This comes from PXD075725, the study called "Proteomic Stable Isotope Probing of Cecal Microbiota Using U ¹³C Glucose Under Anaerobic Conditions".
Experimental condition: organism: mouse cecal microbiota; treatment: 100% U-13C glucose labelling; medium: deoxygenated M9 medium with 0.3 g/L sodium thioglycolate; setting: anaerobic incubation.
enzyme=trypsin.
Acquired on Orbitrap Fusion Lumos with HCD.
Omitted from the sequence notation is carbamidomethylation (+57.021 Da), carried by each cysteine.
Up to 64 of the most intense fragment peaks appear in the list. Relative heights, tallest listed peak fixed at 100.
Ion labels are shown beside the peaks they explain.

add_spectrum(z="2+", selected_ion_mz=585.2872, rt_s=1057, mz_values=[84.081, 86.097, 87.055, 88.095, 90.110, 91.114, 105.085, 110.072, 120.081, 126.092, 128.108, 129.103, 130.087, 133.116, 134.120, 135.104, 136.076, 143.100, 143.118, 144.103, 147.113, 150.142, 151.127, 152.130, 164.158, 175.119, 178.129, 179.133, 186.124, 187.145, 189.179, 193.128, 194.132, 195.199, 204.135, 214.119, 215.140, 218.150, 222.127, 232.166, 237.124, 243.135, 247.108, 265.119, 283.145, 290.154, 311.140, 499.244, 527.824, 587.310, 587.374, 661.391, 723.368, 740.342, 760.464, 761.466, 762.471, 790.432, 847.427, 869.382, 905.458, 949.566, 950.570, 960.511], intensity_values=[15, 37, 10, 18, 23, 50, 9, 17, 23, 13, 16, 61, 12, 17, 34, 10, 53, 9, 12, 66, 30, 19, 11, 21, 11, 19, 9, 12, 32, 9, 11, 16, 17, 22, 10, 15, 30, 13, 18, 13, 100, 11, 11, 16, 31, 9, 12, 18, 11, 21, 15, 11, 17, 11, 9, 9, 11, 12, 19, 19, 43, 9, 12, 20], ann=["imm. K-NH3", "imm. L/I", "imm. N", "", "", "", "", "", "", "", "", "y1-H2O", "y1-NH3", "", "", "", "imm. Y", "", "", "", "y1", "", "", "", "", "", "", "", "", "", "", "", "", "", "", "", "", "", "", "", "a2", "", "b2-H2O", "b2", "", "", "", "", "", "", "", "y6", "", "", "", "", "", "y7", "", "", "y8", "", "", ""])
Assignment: TYDESLNTVK
How sure: 0.90
PTMs: none
Elemental formula: C50H80N12O20
Theoretical neutral mass: 1168.5612 Da
Intensity explained: 31%
Bonds covered: 4 of 9